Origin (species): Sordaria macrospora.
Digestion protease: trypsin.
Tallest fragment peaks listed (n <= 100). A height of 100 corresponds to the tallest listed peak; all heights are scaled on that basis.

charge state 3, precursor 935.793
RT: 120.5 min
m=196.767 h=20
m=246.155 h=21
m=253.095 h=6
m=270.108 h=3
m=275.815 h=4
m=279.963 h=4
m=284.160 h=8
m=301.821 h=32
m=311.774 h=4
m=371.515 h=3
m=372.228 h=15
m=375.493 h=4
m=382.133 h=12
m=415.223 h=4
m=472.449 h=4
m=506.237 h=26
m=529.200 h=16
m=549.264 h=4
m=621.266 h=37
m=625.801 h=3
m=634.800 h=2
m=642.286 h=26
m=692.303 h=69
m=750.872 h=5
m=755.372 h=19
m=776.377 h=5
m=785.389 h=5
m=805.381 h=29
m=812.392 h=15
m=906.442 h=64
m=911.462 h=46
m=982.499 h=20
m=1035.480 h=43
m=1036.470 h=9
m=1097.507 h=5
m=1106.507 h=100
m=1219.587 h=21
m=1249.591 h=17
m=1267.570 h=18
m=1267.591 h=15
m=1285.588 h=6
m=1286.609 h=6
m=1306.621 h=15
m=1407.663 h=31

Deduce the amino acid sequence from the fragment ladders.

Precursor m/z 935.793, charge 3+, neutral mass 2804.357 Da.

y ions, from the C-terminus, starting at water plus a proton (19.018):
y2 246.155: +227.137 = a gap that fits A + R, or L/I + N, or Q + V (order open)
y4 506.237: +260.082 = a gap that fits E + M (order open)
y5 621.266: +115.029 = D
y6 692.303: +71.037 = A
y7 805.381: +113.078 = L/I
y8 906.442: +101.061 = T
y9 1035.480: +129.038 = E
y10 1106.507: +71.027 = A
y11 1219.587: +113.080 = L/I
y12 1306.621: +87.034 = S
y13 1407.663: +101.042 = T
Subtract the last y ion from the whole peptide (MH+): 1397.70 = a gap of unknown composition

b ladder from the N-terminus, baseline proton = 1.007:
b2 253.095: +252.088 = a gap that fits D + H (order open)
b3 382.133: +129.038 = E
b4 529.200: +147.067 = F
b5 642.286: +113.086 = L/I
b6 755.372: +113.086 = L/I
b7 812.392: +57.020 = G
b8 911.462: +99.070 = V
b9 982.499: +71.037 = A
b10 1097.507: +115.008 = D
b12 1285.588: +188.081 = a gap that fits G + M, or S + T (order open)

Given the precursor mass, the b ion at 1285.588 and the y ion at 1407.663 break bonds that are 113.12 apart: L/I

Result: [gap 252.088]EFLLGVAD[gap 188.081]LTSLAETLAD[gap 260.082][gap 227.137], incomplete where a mass is shown. Any L could be I.

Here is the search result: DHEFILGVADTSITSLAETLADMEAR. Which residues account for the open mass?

DH weighs 252.086, for the gap of 252.088.
TS weighs 188.080, for the gap of 188.081.
ME weighs 260.083, for the gap of 260.082.
AR weighs 227.138, for the gap of 227.137.
Its calculated mass is 2804.354 Da, and the precursor gives 2804.357.

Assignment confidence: 0.99
What each peak is: y2 = 246.155, b2 = 253.095, b3 = 382.133, y4 = 506.237, b4 = 529.200, b10²⁺ = 549.264, y5 = 621.266, b5 = 642.286, y6 = 692.303, b6 = 755.372, y7 = 805.381, b7 = 812.392, y8 = 906.442, b8 = 911.462, b9 = 982.499, y9 = 1035.480, b10 = 1097.507, y10 = 1106.507, y11 = 1219.587, b12-H2O = 1267.591, b12 = 1285.588, y12 = 1306.621, y13 = 1407.663